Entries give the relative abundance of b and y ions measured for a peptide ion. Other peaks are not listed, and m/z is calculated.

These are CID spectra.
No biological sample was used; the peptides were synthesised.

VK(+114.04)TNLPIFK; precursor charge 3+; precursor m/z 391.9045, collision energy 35
252.663=58 y4++
294.181=2 y2
309.205=2 y5++
335.698=57 b5++
342.214=1 b2
384.224=2 b6++
407.265=7 y3
416.750=2 y7++
440.766=1 b7++
504.318=100 y4
557.304=17 b4
617.402=1 y5
670.388=17 b5

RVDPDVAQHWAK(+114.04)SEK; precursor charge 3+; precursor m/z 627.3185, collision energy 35
256.177=3 b2
276.155=3 y2
303.166=2 y4++
338.685=2 y5++
341.680=4 b6++
363.187=11 y3
371.204=73 b3
377.198=5 b7++
431.725=3 y6++
441.227=4 b8++
468.257=4 b4
500.254=42 y7++
509.757=30 b9++
564.283=5 y8++
583.283=100 b5
599.802=28 y9++
602.797=40 b10++
605.325=45 y4
638.315=10 b11++
649.336=88 y10++
676.362=57 y5
682.352=27 b6
706.849=5 y11++
753.389=22 b7
755.376=61 y12++
759.384=19 b12++
802.900=9 b13++
812.889=4 y13++
862.442=59 y6
867.421=26 b14++
881.448=48 b8
999.501=19 y7
1018.506=9 b9
1127.559=3 y8
1198.596=2 y9
1204.586=1 b10

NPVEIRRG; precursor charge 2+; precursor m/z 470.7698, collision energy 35
212.103=24 b2
232.140=24 y2
251.166=15 y4++
311.171=35 b3
315.688=7 y5++
355.203=9 b6++
365.222=19 y6++
388.242=9 y3
413.748=100 y7++
433.254=71 b7++
440.214=47 b4
501.326=68 y4
553.298=4 b5
630.368=18 y5
709.399=17 b6
729.437=6 y6
826.489=2 y7

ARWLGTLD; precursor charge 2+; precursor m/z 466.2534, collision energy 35
134.045=3 y1
228.146=5 b2
247.129=24 y2
343.193=4 b6++
348.177=4 y3
399.735=100 b7++
405.198=27 y4
414.225=7 b3
430.735=2 y7++
518.282=5 y5
527.309=42 b4
584.330=9 b5
685.378=37 b6
704.361=7 y6
798.462=34 b7

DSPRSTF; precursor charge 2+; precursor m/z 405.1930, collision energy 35
166.086=30 y1
203.066=38 b2
267.134=3 y2
304.164=97 y5++
322.654=3 b6++
347.680=4 y6++
354.166=6 y3
456.220=1 b4
510.267=4 y4
543.252=1 b5
607.320=100 y5
644.300=20 b6

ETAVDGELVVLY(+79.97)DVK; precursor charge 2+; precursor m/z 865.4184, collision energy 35
246.181=3 y2
302.135=5 b3
361.208=10 y3
401.203=7 b4
516.230=7 b5
573.251=2 b6
579.296=1 y9++
604.238=56 y4
607.807=2 y10++
665.321=5 y11++
702.294=8 b7
714.855=6 y12++
717.322=74 y5
750.373=12 y13++
815.378=25 b8
816.390=100 y6
914.447=23 b9
915.459=63 y7
1013.515=24 b10
1028.543=45 y8
1126.599=16 b11
1157.585=5 y9
1214.607=51 y10
1329.634=64 y11
1369.629=14 b12
1428.702=8 y12
1484.656=6 b13
1499.739=3 y13
1583.724=10 b14

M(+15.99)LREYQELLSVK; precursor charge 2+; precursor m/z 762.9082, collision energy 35
333.213=38 y3
446.297=25 y4
483.721=50 b7++
540.263=50 b8++
559.381=38 y5
596.805=25 b9++
640.321=25 b10++
688.424=12 y6
709.334=12 b5
837.392=25 b6
966.435=100 b7
1079.519=62 b8
1108.589=12 y9
1192.603=75 b9
1279.635=38 b10
1378.703=50 b11

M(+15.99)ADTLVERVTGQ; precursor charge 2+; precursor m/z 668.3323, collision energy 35
204.098=12 y2
219.080=6 b2
305.146=25 y3
334.107=12 b3
404.214=10 y4
435.154=11 b4
466.729=4 b8++
501.783=1 y9++
516.263=8 b9++
548.238=32 b5
559.296=4 y10++
560.315=35 y5
566.787=36 b10++
594.815=27 y11++
647.307=34 b6
689.358=64 y6
776.349=18 b7
788.426=76 y7
901.510=22 y8
932.451=20 b8
1002.558=23 y9
1031.519=77 b9
1117.585=13 y10
1132.567=100 b10
1188.622=8 y11
1189.588=35 b11

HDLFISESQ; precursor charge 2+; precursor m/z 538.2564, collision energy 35
234.108=28 y2
363.151=7 y3
366.177=2 b3
421.706=2 b7++
450.183=78 y4
465.222=8 b8++
513.246=12 b4
563.267=11 y5
626.330=100 b5
710.336=2 y6
713.362=14 b6
842.404=46 b7
929.436=30 b8

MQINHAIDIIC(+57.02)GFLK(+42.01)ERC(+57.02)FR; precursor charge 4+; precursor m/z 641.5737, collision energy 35
260.106=3 b2
319.663=1 y4++
348.168=1 b6++
373.190=1 b3
404.710=2 b7++
462.224=9 b8++
469.237=3 y6++
472.229=15 y10+++
509.923=19 y11+++
518.766=17 b9++
525.779=2 y7++
547.618=4 y12+++
575.308=10 b10++
585.961=2 y13+++
599.313=7 y8++
599.644=5 b15+++
623.655=16 y14+++
624.292=9 b5
627.824=42 y9++
683.834=1 b12++
693.021=2 y16+++
695.329=2 b6
707.840=100 y10++
731.035=6 y17+++
757.368=3 b13++
764.382=30 y11++
767.362=2 y5
768.729=40 y18+++
797.059=1 b19+++
808.413=3 b7
811.416=15 y19+++
813.910=2 b14++
820.924=6 y12++
878.437=18 y13++
923.440=7 b8
934.979=5 y14++
970.498=2 y15++
1036.524=15 b9
1149.609=4 b10